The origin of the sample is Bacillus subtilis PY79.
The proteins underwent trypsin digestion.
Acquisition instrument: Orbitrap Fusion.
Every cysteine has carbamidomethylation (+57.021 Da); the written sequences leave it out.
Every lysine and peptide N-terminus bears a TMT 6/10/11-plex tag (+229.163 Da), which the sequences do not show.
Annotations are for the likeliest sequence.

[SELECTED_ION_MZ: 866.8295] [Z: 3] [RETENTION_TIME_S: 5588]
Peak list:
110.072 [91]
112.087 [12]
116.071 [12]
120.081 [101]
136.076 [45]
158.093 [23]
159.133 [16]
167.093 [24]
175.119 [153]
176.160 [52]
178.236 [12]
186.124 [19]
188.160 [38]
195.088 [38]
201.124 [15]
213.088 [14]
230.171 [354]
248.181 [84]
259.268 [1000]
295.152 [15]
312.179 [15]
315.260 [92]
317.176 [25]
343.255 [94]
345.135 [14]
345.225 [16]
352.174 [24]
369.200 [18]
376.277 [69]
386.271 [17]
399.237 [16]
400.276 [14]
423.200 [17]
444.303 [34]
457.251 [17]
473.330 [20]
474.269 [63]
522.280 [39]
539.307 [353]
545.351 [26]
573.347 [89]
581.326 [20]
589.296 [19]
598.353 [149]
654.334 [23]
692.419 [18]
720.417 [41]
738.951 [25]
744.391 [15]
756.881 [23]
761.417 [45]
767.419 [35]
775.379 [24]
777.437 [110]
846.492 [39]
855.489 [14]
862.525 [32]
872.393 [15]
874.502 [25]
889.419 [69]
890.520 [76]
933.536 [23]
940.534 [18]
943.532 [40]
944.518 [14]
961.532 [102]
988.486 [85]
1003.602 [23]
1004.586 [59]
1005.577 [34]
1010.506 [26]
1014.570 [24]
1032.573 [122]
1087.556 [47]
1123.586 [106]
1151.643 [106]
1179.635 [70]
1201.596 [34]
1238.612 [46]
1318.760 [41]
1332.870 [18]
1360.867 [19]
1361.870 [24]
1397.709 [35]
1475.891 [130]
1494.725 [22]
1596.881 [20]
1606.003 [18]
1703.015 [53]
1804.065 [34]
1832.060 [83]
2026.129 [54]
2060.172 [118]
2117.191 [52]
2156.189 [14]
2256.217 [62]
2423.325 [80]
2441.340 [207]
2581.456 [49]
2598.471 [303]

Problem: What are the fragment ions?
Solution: 110.072 Imm-H, 112.087 Imm-R-17, 120.081 Imm-F, 158.093 y1-17, 175.119 y1, 230.171 whole tag, 295.152 y2-17, 312.179 y2, 315.260 a1, 343.255 b1, 352.174 y3-17, 369.200 y3, 444.303 b2, 522.280 y5-17, 539.307 y5, 545.351 a3, 573.347 b3, 654.334 y6, 692.419 a4, 720.417 b4, 767.419 y7, 777.437 b5, 862.525 a6, 890.520 b6, 1003.602 b7, 1010.506 y9, 1123.586 y10, 1238.612 y11, 1332.870 a8, 1360.867 b8, 1361.870 b8 isotope, 1475.891 b9, 1703.015 b11, 1804.065 a12, 1832.060 b12, 2026.129 y16, 2060.172 b14, 2117.191 b15, 2256.217 y18, 2598.471 prec

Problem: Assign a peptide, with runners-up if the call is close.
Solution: LTEFGIIKDLNEIDGIGHR
ID confidence: secure, 99%